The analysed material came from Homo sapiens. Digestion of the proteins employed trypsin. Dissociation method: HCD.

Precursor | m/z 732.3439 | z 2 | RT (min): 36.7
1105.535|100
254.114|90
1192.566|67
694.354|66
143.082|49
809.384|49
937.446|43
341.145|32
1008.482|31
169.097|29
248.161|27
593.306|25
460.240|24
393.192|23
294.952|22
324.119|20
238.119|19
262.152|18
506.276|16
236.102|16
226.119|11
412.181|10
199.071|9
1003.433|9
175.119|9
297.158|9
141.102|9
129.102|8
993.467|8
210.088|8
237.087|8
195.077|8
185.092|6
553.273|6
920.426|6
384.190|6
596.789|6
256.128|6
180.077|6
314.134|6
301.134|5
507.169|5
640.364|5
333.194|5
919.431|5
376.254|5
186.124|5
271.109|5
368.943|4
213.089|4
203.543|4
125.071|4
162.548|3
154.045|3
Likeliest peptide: [Acetyl]-TQSPAQDTSIMSR [0.99]
Chemical formula: C58H98N18O24S
Calculated monoisotopic mass: 1462.6722 Da
Mass error: +0.7 ppm
Matched intensity: 70%
Bond coverage: 11 of 12
Neutral mass: 1462.673 Da
Order not fixed by the main ion series: T1-Q2
Ions assigned: 141.102: internal PA-CO; 169.097: internal PA; 175.119: y1; 185.092: internal SP; 238.119: internal SPA-H2O; 254.114: b2-H2O; 256.128: internal SPA; 262.152: y2; 297.158: internal PAQ; 341.145: b3-H2O; 384.190: internal QSPA; 393.192: y3; 412.181: internal PAQD; 506.276: y4; 553.273: y10++; 593.306: y5; 596.789: y11++; 694.354: y6; 809.384: y7; 919.431: y8-H2O; 920.426: y8-NH3; 937.446: y8; 1008.482: y9; 1105.535: y10; 1192.566: y11